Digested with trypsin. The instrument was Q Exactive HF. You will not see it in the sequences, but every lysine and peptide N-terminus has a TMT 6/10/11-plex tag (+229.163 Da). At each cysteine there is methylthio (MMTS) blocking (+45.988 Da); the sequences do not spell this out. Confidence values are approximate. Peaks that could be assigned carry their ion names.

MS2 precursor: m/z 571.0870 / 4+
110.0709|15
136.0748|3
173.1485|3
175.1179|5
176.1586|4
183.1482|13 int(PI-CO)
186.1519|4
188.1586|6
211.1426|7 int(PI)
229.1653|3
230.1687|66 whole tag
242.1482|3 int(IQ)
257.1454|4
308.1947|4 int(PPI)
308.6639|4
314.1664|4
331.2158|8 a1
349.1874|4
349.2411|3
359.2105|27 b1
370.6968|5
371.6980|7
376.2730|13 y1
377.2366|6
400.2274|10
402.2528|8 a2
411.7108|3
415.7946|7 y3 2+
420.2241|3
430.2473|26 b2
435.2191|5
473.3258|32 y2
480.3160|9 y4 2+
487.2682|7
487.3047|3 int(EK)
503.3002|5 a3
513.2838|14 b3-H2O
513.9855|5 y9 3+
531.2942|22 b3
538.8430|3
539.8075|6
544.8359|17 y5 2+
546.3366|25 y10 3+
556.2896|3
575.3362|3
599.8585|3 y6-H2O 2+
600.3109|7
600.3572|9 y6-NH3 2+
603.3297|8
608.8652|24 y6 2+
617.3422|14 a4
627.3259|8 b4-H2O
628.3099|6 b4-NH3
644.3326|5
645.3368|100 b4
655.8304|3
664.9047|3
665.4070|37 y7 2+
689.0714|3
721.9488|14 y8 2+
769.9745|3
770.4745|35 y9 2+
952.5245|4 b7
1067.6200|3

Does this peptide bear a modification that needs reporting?
No, none.

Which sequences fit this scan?
EATNPPIIQEEKPK
Match probability: 99%

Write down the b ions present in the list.
b1, b2, b3, b4 and b7.

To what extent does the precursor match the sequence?
Theory gives m/z 571.0897; the error is then -4.8 ppm.

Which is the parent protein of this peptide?
Protein disulfide-isomerase A3 (Pdia3, P27773, Mus musculus), residues 483 to 496; the same sequence is also encoded elsewhere (other genes: 1).

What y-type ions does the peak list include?
y1, y2, y3, y4, y5, y6, y7, y8, y9 and y10.